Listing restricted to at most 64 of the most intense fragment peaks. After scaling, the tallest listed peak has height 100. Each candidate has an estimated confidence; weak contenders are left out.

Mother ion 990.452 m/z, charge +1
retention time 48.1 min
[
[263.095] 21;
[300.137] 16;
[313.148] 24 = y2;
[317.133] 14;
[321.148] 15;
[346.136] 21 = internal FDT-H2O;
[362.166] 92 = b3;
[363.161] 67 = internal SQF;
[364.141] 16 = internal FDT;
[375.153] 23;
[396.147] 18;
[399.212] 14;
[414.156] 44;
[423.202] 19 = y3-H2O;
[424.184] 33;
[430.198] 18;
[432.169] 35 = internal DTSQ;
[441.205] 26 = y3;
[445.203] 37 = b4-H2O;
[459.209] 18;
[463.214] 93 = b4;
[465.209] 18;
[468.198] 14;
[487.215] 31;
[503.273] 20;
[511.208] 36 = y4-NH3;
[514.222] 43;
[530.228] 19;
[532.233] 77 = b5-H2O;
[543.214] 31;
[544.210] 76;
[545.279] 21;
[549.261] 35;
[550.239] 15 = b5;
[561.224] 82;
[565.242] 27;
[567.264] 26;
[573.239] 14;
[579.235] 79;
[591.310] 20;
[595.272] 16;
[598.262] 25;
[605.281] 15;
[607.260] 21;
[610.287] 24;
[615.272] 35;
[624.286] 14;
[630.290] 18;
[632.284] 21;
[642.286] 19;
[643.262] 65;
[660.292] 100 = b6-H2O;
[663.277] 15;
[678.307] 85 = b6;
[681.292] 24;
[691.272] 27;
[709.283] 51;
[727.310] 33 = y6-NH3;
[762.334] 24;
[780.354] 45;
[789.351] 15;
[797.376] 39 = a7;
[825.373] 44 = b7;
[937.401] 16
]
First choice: VFDTSQFF, 99%
Modified residues: none | Elemental formula: C48H63N9O14 | Calculated monoisotopic mass: 989.4494 Da | Matched intensity: 40% | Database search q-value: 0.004 | Species: Homo sapiens | Residues whose order the peaks leave open: V1-D3

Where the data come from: Organism of origin: Homo sapiens. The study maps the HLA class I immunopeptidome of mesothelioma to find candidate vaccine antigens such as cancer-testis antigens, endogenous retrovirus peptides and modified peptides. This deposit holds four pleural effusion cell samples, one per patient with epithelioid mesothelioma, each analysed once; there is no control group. Recorded for this sample: material: pleural effusion cells; clinical group: epithelioid malignant pleural mesothelioma; extract: HLA class I peptides (W6/32 immunoprecipitation). Digestion: none; peptides measured without protease treatment. MS/MS acquired on Bruker Daltonics timsTOF series.